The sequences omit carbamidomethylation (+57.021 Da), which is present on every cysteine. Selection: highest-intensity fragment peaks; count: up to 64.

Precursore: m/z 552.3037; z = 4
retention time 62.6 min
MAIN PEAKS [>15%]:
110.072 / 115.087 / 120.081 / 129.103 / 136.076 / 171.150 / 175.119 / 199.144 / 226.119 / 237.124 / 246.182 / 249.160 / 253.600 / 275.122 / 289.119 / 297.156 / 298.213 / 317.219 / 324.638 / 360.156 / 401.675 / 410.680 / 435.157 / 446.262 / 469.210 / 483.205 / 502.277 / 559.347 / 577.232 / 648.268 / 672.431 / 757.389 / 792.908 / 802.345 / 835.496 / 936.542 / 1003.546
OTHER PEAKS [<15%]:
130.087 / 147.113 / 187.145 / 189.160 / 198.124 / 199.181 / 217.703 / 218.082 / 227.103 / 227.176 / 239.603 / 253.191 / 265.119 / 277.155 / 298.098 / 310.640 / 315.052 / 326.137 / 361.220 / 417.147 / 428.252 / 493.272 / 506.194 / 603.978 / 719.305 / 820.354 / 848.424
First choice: VVVVPQAPEFHPGSHTVLHR (good, 90%)
PTMs: none
Molecular formula: C101H156N30O26
Share of listed intensity explained: 30%
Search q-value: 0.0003
Taxon: Homo sapiens
Order taken from the database: P5-Q6, P8-H11, P12-H19
Peak annotations:
- 110.072: immonium H
- 120.081: immonium F
- 171.150: a2
- 175.119: y1
- 199.144: b2
- 297.156: int(PQA)
- 298.213: b3
- 493.272: y9-H2O²⁺
- 502.277: y9²⁺
- 603.978: y16³⁺
- 757.389: y13²⁺
- 792.908: y14²⁺
- 848.424: y15-NH3²⁺
- 1003.546: y9

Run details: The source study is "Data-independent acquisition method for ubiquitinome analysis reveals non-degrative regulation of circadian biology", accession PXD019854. Species of origin: Homo sapiens. Recorded for this sample: strain: U2OS; material: cells; treatment: MG132 (proteasome inhibitor); dose: 10 µM; time: 4 h; medium: DMEM with 10% fetal bovine serum; extract: diGly (K-ε-GG) antibody enrichment; fraction: pool P2. Protease for the digest: trypsin. Acquired on Q Exactive with HCD.